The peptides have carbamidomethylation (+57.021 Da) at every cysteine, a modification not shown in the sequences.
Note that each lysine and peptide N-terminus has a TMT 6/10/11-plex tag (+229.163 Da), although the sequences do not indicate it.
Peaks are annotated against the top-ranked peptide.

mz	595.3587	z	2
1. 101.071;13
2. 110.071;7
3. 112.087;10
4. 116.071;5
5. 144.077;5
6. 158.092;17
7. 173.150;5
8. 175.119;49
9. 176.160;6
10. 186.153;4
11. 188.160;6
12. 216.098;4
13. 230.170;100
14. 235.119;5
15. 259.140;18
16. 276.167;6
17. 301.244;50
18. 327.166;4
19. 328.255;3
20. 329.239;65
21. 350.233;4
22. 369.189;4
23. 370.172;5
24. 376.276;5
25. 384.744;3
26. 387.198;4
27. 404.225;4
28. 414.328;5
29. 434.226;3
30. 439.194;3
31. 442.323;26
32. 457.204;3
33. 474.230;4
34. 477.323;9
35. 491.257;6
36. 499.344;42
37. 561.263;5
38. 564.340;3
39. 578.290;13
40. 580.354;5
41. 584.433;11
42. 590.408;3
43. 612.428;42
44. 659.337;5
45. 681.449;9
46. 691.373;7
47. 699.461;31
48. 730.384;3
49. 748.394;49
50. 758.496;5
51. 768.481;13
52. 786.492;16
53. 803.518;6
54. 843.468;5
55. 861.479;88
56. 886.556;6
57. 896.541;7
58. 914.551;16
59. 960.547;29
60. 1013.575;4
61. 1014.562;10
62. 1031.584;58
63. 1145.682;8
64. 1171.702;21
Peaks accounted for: 175.119 = y1 +R, 276.167 = y2 +T, 404.225 = y3 +Q, 491.257 = y4 +S, 578.290 = y5 +S, 691.373 = y6 +I, 748.394 = y7 +G, 861.479 = y8 +L, 329.239 = b1 +V, 442.323 = b2 +L, 499.344 = b3 +G, 612.428 = b4 +I, 699.461 = b5 +S, 786.492 = b6 +S, 914.551 = b7 +Q, 158.092 = y1-NH3, 259.140 = y2-NH3, 387.198 = y3-NH3, 474.230 = y4-NH3, 561.263 = y5-NH3, 730.384 = y7-H2O, 843.468 = y8-H2O, 681.449 = b5-H2O, 768.481 = b6-H2O, 896.541 = b7-H2O, 301.244 = a1, 414.328 = a2, 584.433 = a4, 758.496 = a6, 886.556 = a7, 216.098 = internal SQ, 101.071 = immonium Q, 112.087 = immonium R-NH3, 230.170 = intact tag
Potential peptides:
  VLGISSQTR | almost certain, 99%
Mods: only the fixed ones; Elemental formula: C48[13C]4H93N14[15N]O16; Bond coverage: 8 of 8; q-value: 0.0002; Observed mass: 1188.703 Da

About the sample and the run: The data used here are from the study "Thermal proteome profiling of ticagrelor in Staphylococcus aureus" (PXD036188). The material is from Staphylococcus aureus. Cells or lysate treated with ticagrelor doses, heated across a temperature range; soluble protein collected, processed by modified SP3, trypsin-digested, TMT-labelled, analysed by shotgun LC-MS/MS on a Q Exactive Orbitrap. Sample details: tmt mix: ticagrelor doses and temperatures (2D thermal proteome profiling). Cleavage enzyme: trypsin. Mass spectrometer used: Q Exactive.